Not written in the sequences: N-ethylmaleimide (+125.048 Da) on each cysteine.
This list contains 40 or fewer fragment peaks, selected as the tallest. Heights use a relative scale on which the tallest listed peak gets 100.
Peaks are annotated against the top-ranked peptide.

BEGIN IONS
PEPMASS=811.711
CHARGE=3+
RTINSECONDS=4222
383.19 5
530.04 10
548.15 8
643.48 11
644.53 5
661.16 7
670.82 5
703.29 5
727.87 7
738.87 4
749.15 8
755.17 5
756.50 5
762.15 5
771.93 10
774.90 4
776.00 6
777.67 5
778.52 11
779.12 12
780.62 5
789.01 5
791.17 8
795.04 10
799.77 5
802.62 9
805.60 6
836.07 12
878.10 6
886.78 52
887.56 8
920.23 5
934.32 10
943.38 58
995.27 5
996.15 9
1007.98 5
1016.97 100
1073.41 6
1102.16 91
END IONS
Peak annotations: y18^2 at 1016.97; y20^2 at 1102.16; y17^2 at 943.38; y16^2 at 886.78; y15^2 at 836.07; y14^2 at 779.12; b5-H2O at 530.04; y17-H2O^2 at 934.32; y7 at 749.15; b5 at 548.15; b6 at 661.16; precursor-H2O^3 at 805.60; y19^2 at 1073.41; b7 at 762.15
Call: TEGLFLTDTGGHYYEGSTDITR (high)
Mods: none; Chemical formula: C106H157N27O39; Measured neutral mass: 2432.111 Da; Order not fixed by the main ion series: T1-E2, T9-E15, G16-R22

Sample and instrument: The digestion used trypsin. Fragmentation by CID; spectra measured on Orbitrap Fusion Lumos. Expect fragment mass errors of up to 0.5 m/z.